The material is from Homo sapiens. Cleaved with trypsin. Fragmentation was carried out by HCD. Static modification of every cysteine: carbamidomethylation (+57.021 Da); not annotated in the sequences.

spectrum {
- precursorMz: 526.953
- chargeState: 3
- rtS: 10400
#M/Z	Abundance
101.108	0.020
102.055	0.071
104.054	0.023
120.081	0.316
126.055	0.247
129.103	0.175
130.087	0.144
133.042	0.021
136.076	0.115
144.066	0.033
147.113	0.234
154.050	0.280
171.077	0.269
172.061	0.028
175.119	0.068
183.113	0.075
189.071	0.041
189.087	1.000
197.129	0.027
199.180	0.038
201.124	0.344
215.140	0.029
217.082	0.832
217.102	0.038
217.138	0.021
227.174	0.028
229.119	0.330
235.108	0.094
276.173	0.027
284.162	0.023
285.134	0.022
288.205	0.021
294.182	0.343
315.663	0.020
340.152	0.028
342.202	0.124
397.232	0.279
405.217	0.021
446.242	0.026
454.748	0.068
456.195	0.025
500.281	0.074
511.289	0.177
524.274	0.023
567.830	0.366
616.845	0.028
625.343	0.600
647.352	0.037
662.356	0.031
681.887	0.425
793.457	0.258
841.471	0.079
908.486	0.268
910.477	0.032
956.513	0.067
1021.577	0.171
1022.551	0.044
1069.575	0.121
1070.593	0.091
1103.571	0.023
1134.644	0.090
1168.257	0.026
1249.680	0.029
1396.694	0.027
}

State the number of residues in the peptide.
13 amino acid residues.

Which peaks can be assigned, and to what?
147.113 [y1], 294.182 [y2], 524.274 [y4], 793.457 [y6], 397.232 [y6++], 908.486 [y7], 454.748 [y7++], 1021.577 [y8], 511.289 [y8++], 1134.644 [y9], 567.830 [y9++], 1249.680 [y10], 625.343 [y10++], 681.887 [y11++], 217.082 [b2], 129.103 [y1-H2O], 130.087 [y1-NH3], 276.173 [y2-H2O], 405.217 [y3-H2O], 189.087 [a2], 199.180 [LL-CO internal], 201.124 [ID-CO internal], 227.174 [LL internal], 229.119 [ID internal], 342.202 [IDL internal], 500.281 [IRTE internal], 101.108 [immonium K], 102.055 [immonium E], 120.081 [immonium F]

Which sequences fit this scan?
SEIDLLDIRTEFK
Confidence in the match: high
Alternative assignments: nothing close

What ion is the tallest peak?
At m/z 189.087: a2, corresponding to the first 2 residues (SE), charge 1+, minus CO.

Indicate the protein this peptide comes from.
Annexin A3 (ANXA3, P12429), residues 280 to 292.